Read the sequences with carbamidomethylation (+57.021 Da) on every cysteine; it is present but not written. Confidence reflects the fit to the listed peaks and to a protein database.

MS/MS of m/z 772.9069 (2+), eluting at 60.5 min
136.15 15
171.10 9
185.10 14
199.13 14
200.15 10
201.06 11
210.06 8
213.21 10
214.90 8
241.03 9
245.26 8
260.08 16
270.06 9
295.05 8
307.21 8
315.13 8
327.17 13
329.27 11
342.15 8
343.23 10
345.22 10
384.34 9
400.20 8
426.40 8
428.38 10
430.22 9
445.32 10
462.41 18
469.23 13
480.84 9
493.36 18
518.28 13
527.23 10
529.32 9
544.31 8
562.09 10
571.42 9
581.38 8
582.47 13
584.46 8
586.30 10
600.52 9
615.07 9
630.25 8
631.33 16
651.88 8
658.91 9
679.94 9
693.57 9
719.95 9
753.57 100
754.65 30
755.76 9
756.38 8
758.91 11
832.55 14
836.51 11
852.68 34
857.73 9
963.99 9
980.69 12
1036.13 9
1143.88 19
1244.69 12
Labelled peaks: 136.15 is Y immonium, 329.27 is y3, 384.34 is b5-H2O, 428.38 is y4, 693.57 is b7, 753.57 is y7, 754.65 is y7 13C, 852.68 is y8, 980.69 is y9, 1143.88 is y10, 1244.69 is y11
Proposed peptides:
  VGGSTYQVPVEVGPR - secure, 99%
Mods: none; Theoretical neutral mass: 1543.7995 Da; Intensity explained: 33%; Bonds covered: 7 of 14; Taxon: Deinococcus radiodurans; Neutral mass: 1543.799 Da; Order not shown by the fragments: V1-S4, P9-E11, G13-R15

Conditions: enzyme=trypsin. For these spectra the fragmentation method was HCD. Expect fragment mass errors of up to 0.5 m/z.